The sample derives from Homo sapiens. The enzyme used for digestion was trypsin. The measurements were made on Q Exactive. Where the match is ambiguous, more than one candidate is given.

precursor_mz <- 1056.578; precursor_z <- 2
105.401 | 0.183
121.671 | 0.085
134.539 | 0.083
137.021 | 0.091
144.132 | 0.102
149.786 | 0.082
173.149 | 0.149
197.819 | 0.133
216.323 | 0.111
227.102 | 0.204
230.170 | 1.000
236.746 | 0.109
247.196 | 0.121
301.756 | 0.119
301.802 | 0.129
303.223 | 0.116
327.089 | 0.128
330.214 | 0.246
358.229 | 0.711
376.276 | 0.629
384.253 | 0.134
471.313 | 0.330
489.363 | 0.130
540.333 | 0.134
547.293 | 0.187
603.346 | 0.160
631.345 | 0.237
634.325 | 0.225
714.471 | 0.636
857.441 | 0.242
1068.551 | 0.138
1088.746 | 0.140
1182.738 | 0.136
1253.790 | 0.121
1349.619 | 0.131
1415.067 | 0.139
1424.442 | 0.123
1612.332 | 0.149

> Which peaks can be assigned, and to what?
y_1 +K[TMT6plex] at 376.28 | y_2 +L at 489.36 | y_5 +PGA at 714.47 | b_1 +[TMT6plex]-Q at 358.23 | b_2 +I at 471.31 | b_3 +C[Carbamidomethyl] at 631.35 | b_5 +PE at 857.44 | a_3 at 603.35 | tag ion at 230.17

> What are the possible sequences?
1. [TMT6plex]-QIC[Carbamidomethyl]PEVENAQPGALK[TMT6plex], very high

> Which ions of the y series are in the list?
y1, y2 and y5.

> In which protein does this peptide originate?
Medium-chain acyl-CoA ligase ACSF2, mitochondrial (ACSF2, Q96CM8), residues 192 to 206.